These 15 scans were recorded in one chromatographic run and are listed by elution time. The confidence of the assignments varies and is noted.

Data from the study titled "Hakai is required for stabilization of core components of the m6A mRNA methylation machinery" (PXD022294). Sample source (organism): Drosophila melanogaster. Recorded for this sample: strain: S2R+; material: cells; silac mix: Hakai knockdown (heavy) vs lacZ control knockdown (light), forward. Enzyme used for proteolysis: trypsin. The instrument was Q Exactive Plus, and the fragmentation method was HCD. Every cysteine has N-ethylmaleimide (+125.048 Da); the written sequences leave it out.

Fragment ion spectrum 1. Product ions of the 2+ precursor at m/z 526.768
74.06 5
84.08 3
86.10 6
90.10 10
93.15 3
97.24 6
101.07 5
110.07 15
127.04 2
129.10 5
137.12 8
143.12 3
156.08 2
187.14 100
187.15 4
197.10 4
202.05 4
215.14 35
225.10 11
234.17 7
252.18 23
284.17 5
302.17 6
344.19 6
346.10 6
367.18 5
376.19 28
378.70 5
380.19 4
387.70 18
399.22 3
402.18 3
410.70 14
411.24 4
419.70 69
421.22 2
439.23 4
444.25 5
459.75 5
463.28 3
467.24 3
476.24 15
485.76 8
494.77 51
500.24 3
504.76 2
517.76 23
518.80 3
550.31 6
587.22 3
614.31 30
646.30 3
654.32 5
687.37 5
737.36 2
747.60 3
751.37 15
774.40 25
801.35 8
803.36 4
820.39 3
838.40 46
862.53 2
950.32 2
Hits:
  TLSHSQM[Oxidation]PK[Label:13C(6)15N(2)] - very high, 99%
Chemical formula: C37[13C]6H73N11[15N]2O15S; Calculated mass: 1051.5212 Da; Matched intensity: 86%; Backbone bonds with an ion: 6 of 8
Identified fragments:
- 252.18: y2
- 399.22: y3
- 614.31: y5
- 751.37: y6
- 376.19: y6²⁺
- 838.40: y7
- 419.70: y7²⁺
- 476.24: y8²⁺
- 215.14: b2
- 302.17: b3
- 439.23: b4
- 654.32: b6
- 801.35: b7
- 137.12: y1-H2O
- 234.17: y2-H2O
- 463.28: y4-CH4SO
- 550.31: y5-CH4SO
- 687.37: y6-CH4SO
- 344.19: y6-CH4SO²⁺
- 367.18: y6-H2O²⁺
- 774.40: y7-CH4SO
- 820.39: y7-H2O
- 387.70: y7-CH4SO²⁺
- 410.70: y7-H2O²⁺
- 444.25: y8-CH4SO²⁺
- 467.24: y8-H2O²⁺
- 421.22: b4-H2O
- 737.36: b7-CH4SO
- 74.06: a1
- 187.14: a2
- 411.24: a4
- 494.77: precursor-CH4SO²⁺
- 517.76: precursor-H2O²⁺
- 197.10: SH-CO internal
- 225.10: SH internal
- 86.10: imm(L/I)
- 101.07: imm(Q)
- 110.07: imm(H)

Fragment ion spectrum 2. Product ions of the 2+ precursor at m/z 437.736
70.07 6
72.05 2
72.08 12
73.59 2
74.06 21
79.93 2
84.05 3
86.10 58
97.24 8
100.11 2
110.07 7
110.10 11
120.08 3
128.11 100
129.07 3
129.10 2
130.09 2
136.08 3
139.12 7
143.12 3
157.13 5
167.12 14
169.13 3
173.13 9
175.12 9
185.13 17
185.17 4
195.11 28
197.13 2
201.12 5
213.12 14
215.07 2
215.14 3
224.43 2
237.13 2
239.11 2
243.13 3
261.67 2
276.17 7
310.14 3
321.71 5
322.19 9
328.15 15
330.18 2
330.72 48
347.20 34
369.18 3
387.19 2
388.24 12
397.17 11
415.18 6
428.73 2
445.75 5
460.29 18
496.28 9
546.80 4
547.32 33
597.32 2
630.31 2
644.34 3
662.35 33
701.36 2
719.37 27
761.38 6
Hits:
  [Acetyl]-LGDSIATR - high, 85%
  something else - very low, 15%
Chemical formula: C36H63N11O14; Calculated mass: 873.4556 Da; Matched intensity: 67%; Backbone bonds with an ion: 7 of 7; Organism: Drosophila melanogaster
Identified fragments:
- 175.12: y1
- 276.17: y2
- 347.20: y3
- 460.29: y4
- 547.32: y5
- 662.35: y6
- 719.37: y7
- 213.12: b2
- 328.15: b3
- 415.18: b4
- 330.18: y3-NH3
- 644.34: y6-H2O
- 701.36: y7-H2O
- 195.11: b2-H2O
- 310.14: b3-H2O
- 397.17: b4-H2O
- 128.11: a1
- 185.13: a2
- 387.19: a4
- 428.73: precursor-H2O²⁺
- 173.13: SI-CO internal
- 201.12: SI internal
- 74.06: imm(T)
- 86.10: imm(L/I)

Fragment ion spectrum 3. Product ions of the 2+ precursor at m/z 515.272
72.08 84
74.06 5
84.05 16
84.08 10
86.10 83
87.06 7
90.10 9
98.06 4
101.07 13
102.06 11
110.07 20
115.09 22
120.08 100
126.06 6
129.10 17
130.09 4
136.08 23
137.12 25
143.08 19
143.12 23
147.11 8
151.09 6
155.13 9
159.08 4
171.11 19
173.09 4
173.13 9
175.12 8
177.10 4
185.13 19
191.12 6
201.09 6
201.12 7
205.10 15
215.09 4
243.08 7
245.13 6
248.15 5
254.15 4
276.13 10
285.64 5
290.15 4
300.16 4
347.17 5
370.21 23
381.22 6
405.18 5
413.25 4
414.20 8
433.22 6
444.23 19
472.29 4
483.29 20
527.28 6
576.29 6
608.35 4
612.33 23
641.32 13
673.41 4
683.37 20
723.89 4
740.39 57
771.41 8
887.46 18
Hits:
  AAFGAEIGQR[Label:13C(6)15N(4)] - very high, 99%
Chemical formula: C38[13C]6H70N10[15N]4O14; Calculated mass: 1028.5279 Da; Matched intensity: 60%; Backbone bonds with an ion: 7 of 9
Identified fragments:
- 185.13: y1
- 370.21: y3
- 483.29: y4
- 612.33: y5
- 683.37: y6
- 740.39: y7
- 887.46: y8
- 444.23: y8²⁺
- 143.08: b2
- 290.15: b3
- 347.17: b4
- 115.09: a2
- 143.12: IG-CO internal
- 171.11: IG internal
- 173.09: AE-CO internal
- 177.10: FG-CO internal
- 201.09: AE internal
- 205.10: FG internal
- 276.13: AFG internal
- 300.16: EIG internal
- 405.18: FGAE internal
- 84.05: imm(E-H2O)
- 86.10: imm(L/I)
- 101.07: imm(Q)
- 102.06: imm(E)
- 120.08: imm(F)

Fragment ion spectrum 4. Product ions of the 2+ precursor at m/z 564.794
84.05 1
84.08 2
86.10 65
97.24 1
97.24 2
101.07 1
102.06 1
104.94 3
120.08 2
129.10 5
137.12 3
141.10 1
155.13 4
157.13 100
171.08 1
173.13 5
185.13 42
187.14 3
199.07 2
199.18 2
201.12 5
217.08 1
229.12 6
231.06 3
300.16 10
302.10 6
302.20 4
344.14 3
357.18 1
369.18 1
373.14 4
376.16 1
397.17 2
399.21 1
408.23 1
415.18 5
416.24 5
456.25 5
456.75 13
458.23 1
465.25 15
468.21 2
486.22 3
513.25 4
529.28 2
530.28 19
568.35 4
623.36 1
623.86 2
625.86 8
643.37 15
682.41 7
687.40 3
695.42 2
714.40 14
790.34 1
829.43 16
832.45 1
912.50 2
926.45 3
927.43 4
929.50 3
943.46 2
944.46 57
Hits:
  ALDDAINNFK[Label:13C(6)15N(2)] - very high, 99%
Chemical formula: C43[13C]6H77N11[15N]2O17; Calculated mass: 1127.5702 Da; Matched intensity: 78%; Backbone bonds with an ion: 9 of 9; Organism: Drosophila melanogaster
Identified fragments:
- 155.13: y1
- 302.20: y2
- 416.24: y3
- 530.28: y4
- 643.37: y5
- 714.40: y6
- 829.43: y7
- 944.46: y8
- 529.28: y9²⁺
- 185.13: b2
- 300.16: b3
- 415.18: b4
- 486.22: b5
- 137.12: y1-H2O
- 399.21: y3-NH3
- 513.25: y4-NH3
- 926.45: y8-H2O
- 927.43: y8-NH3
- 397.17: b4-H2O
- 468.21: b5-H2O
- 157.13: a2
- 458.23: a5
- 201.12: LD-CO internal
- 229.12: LD internal
- 231.06: DD internal
- 302.10: DDA internal
- 344.14: LDD internal
- 376.16: NNF internal
- 86.10: imm(L/I)
- 120.08: imm(F)

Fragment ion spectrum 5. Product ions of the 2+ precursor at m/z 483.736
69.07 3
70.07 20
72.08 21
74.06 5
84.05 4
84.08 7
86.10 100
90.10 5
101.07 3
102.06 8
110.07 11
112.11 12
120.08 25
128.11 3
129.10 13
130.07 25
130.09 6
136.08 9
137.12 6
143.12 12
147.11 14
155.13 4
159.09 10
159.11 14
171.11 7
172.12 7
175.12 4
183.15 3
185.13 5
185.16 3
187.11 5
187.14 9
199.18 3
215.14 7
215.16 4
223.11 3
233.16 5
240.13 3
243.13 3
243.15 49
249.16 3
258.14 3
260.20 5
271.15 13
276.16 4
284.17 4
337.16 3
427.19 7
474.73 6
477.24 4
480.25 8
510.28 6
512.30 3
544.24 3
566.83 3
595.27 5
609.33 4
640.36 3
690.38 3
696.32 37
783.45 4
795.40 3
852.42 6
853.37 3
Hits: unidentified

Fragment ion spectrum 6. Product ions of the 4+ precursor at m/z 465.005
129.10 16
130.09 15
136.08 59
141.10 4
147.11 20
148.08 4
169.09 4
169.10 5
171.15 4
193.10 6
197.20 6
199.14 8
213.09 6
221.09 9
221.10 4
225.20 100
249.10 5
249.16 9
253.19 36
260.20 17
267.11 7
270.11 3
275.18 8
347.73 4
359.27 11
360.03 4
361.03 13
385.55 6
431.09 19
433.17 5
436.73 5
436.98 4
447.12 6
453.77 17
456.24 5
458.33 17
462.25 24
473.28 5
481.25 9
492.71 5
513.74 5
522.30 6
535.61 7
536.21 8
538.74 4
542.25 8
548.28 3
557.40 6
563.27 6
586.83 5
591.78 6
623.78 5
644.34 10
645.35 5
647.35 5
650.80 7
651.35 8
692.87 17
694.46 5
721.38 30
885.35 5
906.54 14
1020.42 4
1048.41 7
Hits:
  [Delta:H(2)C(2)]-LLYGPDEHPDHVVVIK - moderate, 80%
  something else - very low, 20%
Identified fragments:
- 147.11: y1
- 260.20: y2
- 359.27: y3
- 458.33: y4
- 557.40: y5
- 694.46: y6
- 347.73: y6²⁺
- 906.54: y8
- 453.77: y8²⁺
- 522.30: y9²⁺
- 586.83: y10²⁺
- 644.34: y11²⁺
- 692.87: y12²⁺
- 462.25: y12³⁺
- 721.38: y13²⁺
- 481.25: y13³⁺
- 535.61: y14³⁺
- 253.19: b2
- 473.28: b4
- 650.80: b11²⁺
- 129.10: y1-H2O
- 130.09: y1-NH3
- 225.20: a2
- 171.15: VV-CO internal
- 193.10: YG-CO internal
- 199.14: VV internal
- 213.09: PD internal
- 221.09: YG internal
- 249.10: EH-H2O internal
- 267.11: EH internal
- 270.11: GPD internal
- 433.17: YGPD internal
- 548.28: PDHVV internal
- 647.35: PDHVVV internal
- 136.08: imm(Y)

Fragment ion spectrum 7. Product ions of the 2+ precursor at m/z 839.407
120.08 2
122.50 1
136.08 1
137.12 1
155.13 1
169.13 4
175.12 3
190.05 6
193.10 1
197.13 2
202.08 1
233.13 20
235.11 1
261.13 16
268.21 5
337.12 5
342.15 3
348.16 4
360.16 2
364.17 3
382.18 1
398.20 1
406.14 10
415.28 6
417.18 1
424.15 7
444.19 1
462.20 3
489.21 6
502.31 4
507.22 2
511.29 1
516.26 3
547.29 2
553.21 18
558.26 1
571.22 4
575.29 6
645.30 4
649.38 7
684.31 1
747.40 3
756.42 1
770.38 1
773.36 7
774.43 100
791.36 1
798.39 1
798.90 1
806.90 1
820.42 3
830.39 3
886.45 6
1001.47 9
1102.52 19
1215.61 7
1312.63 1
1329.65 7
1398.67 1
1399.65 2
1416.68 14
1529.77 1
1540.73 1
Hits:
  M[Oxidation]LSNLTDLQECIR isolated at M+1 - very high, 99%
Chemical formula: C69H117N19O25S2; Calculated mass: 1675.7909 Da; Matched intensity: 40%; Backbone bonds with an ion: 11 of 12
Identified fragments:
- 175.12: y1
- 516.26: y3
- 645.30: y4
- 773.36: y5
- 886.45: y6
- 1001.47: y7
- 1102.52: y8
- 1215.61: y9
- 1329.65: y10
- 1416.68: y11
- 1529.77: y12
- 261.13: b2
- 348.16: b3
- 462.20: b4
- 575.29: b5
- 791.36: b7
- 1312.63: y10-NH3
- 1398.67: y11-H2O
- 1399.65: y11-NH3
- 197.13: b2-CH4SO
- 398.20: b4-CH4SO
- 444.19: b4-H2O
- 511.29: b5-CH4SO
- 558.26: b5-NH3
- 233.13: a2
- 547.29: a5
- 806.90: precursor-CH4SO²⁺
- 830.39: precursor-NH3²⁺

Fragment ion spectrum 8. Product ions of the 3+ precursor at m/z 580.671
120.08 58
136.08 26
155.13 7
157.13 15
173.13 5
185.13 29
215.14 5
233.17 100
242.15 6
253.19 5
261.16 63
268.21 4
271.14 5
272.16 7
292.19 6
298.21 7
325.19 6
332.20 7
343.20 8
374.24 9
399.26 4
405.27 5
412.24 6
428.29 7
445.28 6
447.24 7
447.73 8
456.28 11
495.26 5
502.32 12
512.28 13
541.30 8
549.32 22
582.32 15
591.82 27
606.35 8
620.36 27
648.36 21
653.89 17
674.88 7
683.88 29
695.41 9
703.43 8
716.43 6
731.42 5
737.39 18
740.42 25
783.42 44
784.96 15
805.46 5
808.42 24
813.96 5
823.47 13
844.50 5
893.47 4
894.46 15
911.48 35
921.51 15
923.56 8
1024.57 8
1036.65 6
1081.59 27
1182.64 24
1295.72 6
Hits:
  LFIALTGIQYAGSHLK[Label:13C(6)15N(2)] - very high, 99%
Chemical formula: C76[13C]6H130N18[15N]2O21; Calculated mass: 1738.9861 Da; Matched intensity: 75%; Backbone bonds with an ion: 14 of 15
Identified fragments:
- 155.13: y1
- 268.21: y2
- 405.27: y3
- 549.32: y5
- 620.36: y6
- 783.42: y7
- 911.48: y8
- 1024.57: y9
- 1081.59: y10
- 541.30: y10²⁺
- 1182.64: y11
- 591.82: y11²⁺
- 1295.72: y12
- 648.36: y12²⁺
- 683.88: y13²⁺
- 740.42: y14²⁺
- 813.96: y15²⁺
- 261.16: b2
- 374.24: b3
- 445.28: b4
- 716.43: b7
- 893.47: y8-H2O
- 894.46: y8-NH3
- 447.24: y8-H2O²⁺
- 447.73: y8-NH3²⁺
- 674.88: y13-H2O²⁺
- 731.42: y14-H2O²⁺
- 233.17: a2
- 157.13: IA-CO internal
- 185.13: IA internal
- 215.14: LT internal
- 242.15: IQ internal
- 272.16: LTG internal
- 298.21: IAL internal
- 332.20: FIA internal
- 343.20: ALTG internal
- 399.26: IALT internal
- 120.08: imm(F)
- 136.08: imm(Y)

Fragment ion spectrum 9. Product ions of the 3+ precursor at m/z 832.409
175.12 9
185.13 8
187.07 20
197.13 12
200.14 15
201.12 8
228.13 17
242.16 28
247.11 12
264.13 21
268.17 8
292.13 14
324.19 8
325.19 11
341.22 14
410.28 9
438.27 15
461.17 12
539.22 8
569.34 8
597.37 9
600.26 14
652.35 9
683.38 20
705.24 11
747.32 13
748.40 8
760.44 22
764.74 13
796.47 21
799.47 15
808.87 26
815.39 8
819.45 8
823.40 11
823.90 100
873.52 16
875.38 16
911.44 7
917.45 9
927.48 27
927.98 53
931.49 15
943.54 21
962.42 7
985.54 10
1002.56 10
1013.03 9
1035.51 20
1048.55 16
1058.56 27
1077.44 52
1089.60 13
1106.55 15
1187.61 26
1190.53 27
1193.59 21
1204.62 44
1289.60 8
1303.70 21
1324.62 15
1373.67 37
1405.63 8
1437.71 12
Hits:
  RCTNFQSDIVDSEIYSHLLK isolated at M+2 - very high, 99%
Chemical formula: C109H169N29O36S; Calculated mass: 2492.2006 Da; Matched intensity: 29%; Backbone bonds with an ion: 12 of 19
Identified fragments:
- 597.37: y5
- 760.44: y6
- 873.52: y7
- 1002.56: y8
- 1089.60: y9
- 1204.62: y10
- 1303.70: y11
- 652.35: y11²⁺
- 600.26: b4
- 747.32: b5
- 875.38: b6
- 962.42: b7
- 1077.44: b8
- 539.22: b8²⁺
- 1190.53: b9
- 1289.60: b10
- 985.54: y8-NH3
- 1187.61: y10-NH3

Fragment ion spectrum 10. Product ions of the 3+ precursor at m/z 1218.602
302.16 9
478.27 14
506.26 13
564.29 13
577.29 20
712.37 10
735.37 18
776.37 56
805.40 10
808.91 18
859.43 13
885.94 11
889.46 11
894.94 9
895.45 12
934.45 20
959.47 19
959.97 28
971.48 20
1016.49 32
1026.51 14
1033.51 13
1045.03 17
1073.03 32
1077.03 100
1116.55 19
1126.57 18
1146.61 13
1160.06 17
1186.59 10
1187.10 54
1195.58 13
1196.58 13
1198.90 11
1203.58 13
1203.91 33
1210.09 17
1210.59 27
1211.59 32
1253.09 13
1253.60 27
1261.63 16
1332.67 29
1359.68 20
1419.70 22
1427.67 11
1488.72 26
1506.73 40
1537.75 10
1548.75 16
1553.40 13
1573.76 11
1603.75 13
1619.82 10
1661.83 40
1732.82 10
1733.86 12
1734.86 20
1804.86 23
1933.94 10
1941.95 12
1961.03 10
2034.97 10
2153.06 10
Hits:
  TLHCRPIASLDHFTAENLSSADLVEEVASGTNK isolated at M+3 - very high, 99%
Chemical formula: C156H248N44O55S; Calculated mass: 3649.7682 Da; Matched intensity: 48%; Backbone bonds with an ion: 17 of 32; Organism: Drosophila melanogaster
Identified fragments:
- 506.26: y5
- 577.29: y6
- 805.40: y8
- 934.45: y9
- 1033.51: y10
- 1146.61: y11
- 1261.63: y12
- 1419.70: y14
- 1506.73: y15
- 1619.82: y16
- 1733.86: y17
- 1933.94: y19
- 2034.97: y20
- 1332.67: b11
- 735.37: b12²⁺
- 808.91: b13²⁺
- 859.43: b14²⁺
- 894.94: b15²⁺
- 959.47: b16²⁺
- 1016.49: b17²⁺
- 1073.03: b18²⁺
- 1116.55: b19²⁺
- 1160.06: b20²⁺
- 1195.58: b21²⁺
- 1253.09: b22²⁺
- 1537.75: b27²⁺
- 1488.72: y15-H2O
- 885.94: b15-H2O²⁺
- 1211.59: precursor-H2O³⁺
- 895.45: b15²⁺ 13C
- 959.97: b16²⁺ 13C
- 1253.60: b22²⁺ 13C
- 1734.86: y17 13C

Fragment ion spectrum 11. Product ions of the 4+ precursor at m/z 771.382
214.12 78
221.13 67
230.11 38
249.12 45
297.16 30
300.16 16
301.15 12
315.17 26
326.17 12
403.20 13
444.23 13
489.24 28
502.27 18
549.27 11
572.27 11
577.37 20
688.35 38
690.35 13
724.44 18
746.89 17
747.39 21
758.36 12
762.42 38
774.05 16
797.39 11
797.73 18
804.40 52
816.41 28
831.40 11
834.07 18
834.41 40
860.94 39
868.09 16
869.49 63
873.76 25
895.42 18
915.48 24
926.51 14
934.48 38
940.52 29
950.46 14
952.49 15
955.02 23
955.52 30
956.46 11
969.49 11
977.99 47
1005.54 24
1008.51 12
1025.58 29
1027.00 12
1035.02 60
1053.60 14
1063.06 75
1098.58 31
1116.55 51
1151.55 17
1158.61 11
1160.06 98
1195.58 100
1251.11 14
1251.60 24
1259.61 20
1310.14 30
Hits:
  NVTFTQASYNSFIDLQDKLHQNICR isolated at M+2 - very high, 99%
Chemical formula: C135H206N38O43S; Calculated mass: 3079.4822 Da; Matched intensity: 59%; Backbone bonds with an ion: 17 of 24; Organism: Drosophila melanogaster
Identified fragments:
- 758.36: y5
- 895.42: y6
- 1008.51: y7
- 690.35: y10²⁺
- 746.89: y11²⁺
- 804.40: y12²⁺
- 860.94: y13²⁺
- 934.48: y14²⁺
- 977.99: y15²⁺
- 1035.02: y16²⁺
- 1116.55: y17²⁺
- 1160.06: y18²⁺
- 1195.58: y19²⁺
- 797.39: y19³⁺
- 1259.61: y20²⁺
- 1310.14: y21²⁺
- 873.76: y21³⁺
- 956.46: y23³⁺
- 214.12: b2
- 315.17: b3
- 969.49: y15-NH3²⁺
- 1151.55: y18-NH3²⁺
- 1251.11: y20-NH3²⁺
- 297.16: b3-H2O
- 444.23: b4-H2O
- 831.40: b8-H2O
- 221.13: TF-CO internal
- 230.11: TQ internal
- 249.12: TF internal
- 301.15: TQA internal
- 747.39: y11²⁺ 13C
- 797.73: y19³⁺ 13C
- 1251.60: y20-NH3²⁺ 13C

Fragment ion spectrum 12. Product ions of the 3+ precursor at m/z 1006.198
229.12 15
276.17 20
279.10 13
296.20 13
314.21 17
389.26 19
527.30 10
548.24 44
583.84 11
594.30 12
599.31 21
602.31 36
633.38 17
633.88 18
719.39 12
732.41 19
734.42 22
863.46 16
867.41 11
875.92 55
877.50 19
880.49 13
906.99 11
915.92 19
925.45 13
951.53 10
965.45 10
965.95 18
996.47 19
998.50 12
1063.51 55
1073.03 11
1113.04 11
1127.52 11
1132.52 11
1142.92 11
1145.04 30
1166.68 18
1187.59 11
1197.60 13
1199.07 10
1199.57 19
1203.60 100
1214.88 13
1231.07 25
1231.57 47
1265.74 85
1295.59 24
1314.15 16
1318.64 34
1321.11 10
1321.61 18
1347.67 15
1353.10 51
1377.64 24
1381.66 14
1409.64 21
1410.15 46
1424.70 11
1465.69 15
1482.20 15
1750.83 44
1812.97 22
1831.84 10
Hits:
  FKLPPGHYLIVPSTFDPNEEGEFIIR isolated at M+1 - high, 90%
Chemical formula: C143H211N33O39; Calculated mass: 3014.5542 Da; Matched intensity: 45%; Backbone bonds with an ion: 10 of 25
Identified fragments:
- 734.42: y6
- 863.46: y7
- 1203.60: y10
- 602.31: y10²⁺
- 1318.64: y11
- 1465.69: y12
- 1750.83: y15
- 875.92: y15²⁺
- 925.45: y16²⁺
- 1314.15: y23²⁺
- 276.17: b2
- 389.26: b3
- 527.30: b9²⁺
- 1166.68: b10
- 583.84: b10²⁺
- 1265.74: b11
- 633.38: b11²⁺
- 1812.97: b16
- 906.99: b16²⁺
- 867.41: y15-NH3²⁺
- 548.24: PSTFD internal
- 633.88: b11²⁺ 13C

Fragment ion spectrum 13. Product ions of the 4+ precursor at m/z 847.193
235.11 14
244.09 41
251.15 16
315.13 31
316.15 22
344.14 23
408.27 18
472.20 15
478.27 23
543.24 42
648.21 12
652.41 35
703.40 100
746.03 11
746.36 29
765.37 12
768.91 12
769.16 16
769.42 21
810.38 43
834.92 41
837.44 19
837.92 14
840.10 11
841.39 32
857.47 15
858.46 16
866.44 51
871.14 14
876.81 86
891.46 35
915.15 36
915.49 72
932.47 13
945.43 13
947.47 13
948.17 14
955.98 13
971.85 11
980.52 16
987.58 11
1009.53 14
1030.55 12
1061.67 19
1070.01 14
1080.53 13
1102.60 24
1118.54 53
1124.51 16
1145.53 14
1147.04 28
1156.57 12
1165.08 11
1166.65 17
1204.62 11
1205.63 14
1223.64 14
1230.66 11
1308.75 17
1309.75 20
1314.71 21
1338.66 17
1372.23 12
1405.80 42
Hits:
  DIDQAVDPAQNEDVLN[Deamidated]KLPPQLLFIHQGQK isolated at M+1 - moderate, 75%
  DIDQAVDPAQN[Deamidated]EDVLNKLPPQLLFIHQGQK isolated at M+1 - very low, 15%
Organism: Drosophila melanogaster
Identified fragments (first sequence):
- 857.47: y7
- 1308.75: y11
- 1405.80: y12
- 703.40: y12²⁺
- 987.58: y17²⁺
- 1166.65: y20²⁺
- 1230.66: y21²⁺
- 1314.71: y23²⁺
- 876.81: y23³⁺
- 1372.23: y24²⁺
- 915.15: y24³⁺
- 948.17: y25³⁺
- 971.85: y26³⁺
- 344.14: b3
- 472.20: b4
- 543.24: b5
- 316.15: a3
- 315.13: DQA internal
- 915.49: y24³⁺ 13C
- 1309.75: y11 13C

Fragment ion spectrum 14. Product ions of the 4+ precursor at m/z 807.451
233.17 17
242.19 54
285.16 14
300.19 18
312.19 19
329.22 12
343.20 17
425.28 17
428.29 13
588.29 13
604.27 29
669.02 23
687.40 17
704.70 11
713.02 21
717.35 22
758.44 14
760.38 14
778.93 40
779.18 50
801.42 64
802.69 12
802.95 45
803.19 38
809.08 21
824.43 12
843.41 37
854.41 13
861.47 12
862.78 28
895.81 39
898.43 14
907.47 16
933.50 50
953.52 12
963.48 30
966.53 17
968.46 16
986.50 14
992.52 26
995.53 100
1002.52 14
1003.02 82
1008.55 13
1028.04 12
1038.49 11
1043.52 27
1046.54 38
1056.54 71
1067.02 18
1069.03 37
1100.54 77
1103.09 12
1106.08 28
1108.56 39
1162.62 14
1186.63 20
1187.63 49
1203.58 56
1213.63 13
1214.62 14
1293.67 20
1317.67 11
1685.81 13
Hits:
  IKSVLVDFLVGAGIKPVSIASYNHLGNNDGK isolated at M+1 - very high, 99%
Chemical formula: C146H237N39O43; Calculated mass: 3224.7557 Da; Matched intensity: 50%; Backbone bonds with an ion: 17 of 30; Organism: Drosophila melanogaster
Identified fragments:
- 604.27: y6
- 717.35: y7
- 854.41: y8
- 968.46: y9
- 1685.81: y16
- 843.41: y16²⁺
- 907.47: y17²⁺
- 992.52: y19²⁺
- 1028.04: y20²⁺
- 1056.54: y21²⁺
- 704.70: y21³⁺
- 1106.08: y22²⁺
- 1162.62: y23²⁺
- 1293.67: y25²⁺
- 862.78: y25³⁺
- 895.81: y26³⁺
- 933.50: y27³⁺
- 966.53: y28³⁺
- 995.53: y29³⁺
- 778.93: y30⁴⁺
- 242.19: b2
- 329.22: b3
- 428.29: b4
- 312.19: b3-NH3
- 802.69: precursor-H2O⁴⁺
- 802.95: precursor-NH3⁴⁺
- 285.16: LGN internal
- 300.19: SVL internal
- 779.18: y30⁴⁺ 13C
- 803.19: precursor-NH3⁴⁺ 13C

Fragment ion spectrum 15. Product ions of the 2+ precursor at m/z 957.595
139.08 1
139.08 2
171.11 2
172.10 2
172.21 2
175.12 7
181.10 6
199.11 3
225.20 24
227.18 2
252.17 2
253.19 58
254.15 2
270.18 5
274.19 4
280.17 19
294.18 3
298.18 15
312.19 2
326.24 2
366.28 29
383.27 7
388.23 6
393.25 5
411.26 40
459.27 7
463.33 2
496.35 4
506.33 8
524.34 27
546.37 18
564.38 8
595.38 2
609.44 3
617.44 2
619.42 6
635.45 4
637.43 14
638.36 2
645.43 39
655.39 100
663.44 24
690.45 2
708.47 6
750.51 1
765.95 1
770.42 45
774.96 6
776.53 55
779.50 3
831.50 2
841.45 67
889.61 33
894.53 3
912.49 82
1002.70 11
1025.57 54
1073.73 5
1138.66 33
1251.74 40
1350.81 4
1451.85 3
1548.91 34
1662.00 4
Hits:
  [Delta:H(2)C(2)]-LLLPTVLLLAADPVANVR - high, 85%
  something else - very low, 15%
Calculated mass: 1913.1714 Da; Matched intensity: 93%; Backbone bonds with an ion: 15 of 17; Organism: Drosophila melanogaster
Identified fragments:
- 175.12: y1
- 274.19: y2
- 388.23: y3
- 459.27: y4
- 655.39: y6
- 770.42: y7
- 841.45: y8
- 912.49: y9
- 1025.57: y10
- 1138.66: y11
- 1251.74: y12
- 1350.81: y13
- 1451.85: y14
- 1548.91: y15
- 774.96: y15²⁺
- 1662.00: y16
- 831.50: y16²⁺
- 253.19: b2
- 366.28: b3
- 463.33: b4
- 564.38: b5
- 663.44: b6
- 776.53: b7
- 889.61: b8
- 1002.70: b9
- 1073.73: b10
- 638.36: y6-NH3
- 765.95: y15-H2O²⁺
- 546.37: b5-H2O
- 645.43: b6-H2O
- 225.20: a2
- 635.45: a6
- 171.11: VA internal
- 181.10: PT-H2O internal
- 199.11: PT internal
- 227.18: LL internal
- 280.17: PTV-H2O internal
- 294.18: LPT-H2O internal
- 298.18: PTV internal
- 312.19: LPT internal
- 326.24: VLL internal
- 411.26: LPTV internal
- 524.34: PTVLL internal
- 637.43: PTVLLL internal